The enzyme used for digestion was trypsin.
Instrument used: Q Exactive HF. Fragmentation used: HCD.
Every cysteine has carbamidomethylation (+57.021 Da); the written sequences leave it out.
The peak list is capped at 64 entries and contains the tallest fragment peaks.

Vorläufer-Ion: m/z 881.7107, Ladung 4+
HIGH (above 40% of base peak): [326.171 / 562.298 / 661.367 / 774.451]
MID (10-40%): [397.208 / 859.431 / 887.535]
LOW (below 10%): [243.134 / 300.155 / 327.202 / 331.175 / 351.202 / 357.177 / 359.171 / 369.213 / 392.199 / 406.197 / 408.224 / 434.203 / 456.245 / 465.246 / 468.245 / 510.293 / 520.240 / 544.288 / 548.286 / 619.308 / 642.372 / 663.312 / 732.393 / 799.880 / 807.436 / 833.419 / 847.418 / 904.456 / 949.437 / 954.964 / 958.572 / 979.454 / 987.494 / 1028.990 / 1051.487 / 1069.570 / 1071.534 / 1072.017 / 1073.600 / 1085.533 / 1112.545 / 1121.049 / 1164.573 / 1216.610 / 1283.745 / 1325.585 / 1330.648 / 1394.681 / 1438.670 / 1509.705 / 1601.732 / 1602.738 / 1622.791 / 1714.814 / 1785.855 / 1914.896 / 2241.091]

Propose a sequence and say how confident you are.
VNIEYIDSEELESGHLEVLAPLDAILVPGGFGK
Match probability: 99%

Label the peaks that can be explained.
243.134: int IE, 300.155: int LDA, 326.171: int PLD, 327.202: b3, 351.202: y3, 357.177: int NIE, 359.171: int PGGF, 397.208: int APLD, 406.197: int IEY, 408.224: y4, 456.245: b4, 465.246: y5, 510.293: int PLDAI, 520.240: int NIEY, 562.298: y6, 619.308: b5, 642.372: y13^2, 661.367: y7, 732.393: b6, 774.451: y8, 847.418: b7, 887.535: y9, 958.572: y10, 979.454: b17^2, 1028.990: b18^2, 1073.600: y11, 1085.533: b19^2, 1112.545: b20-17^2, 1121.049: b20^2, 1283.745: y13, 2241.091: b20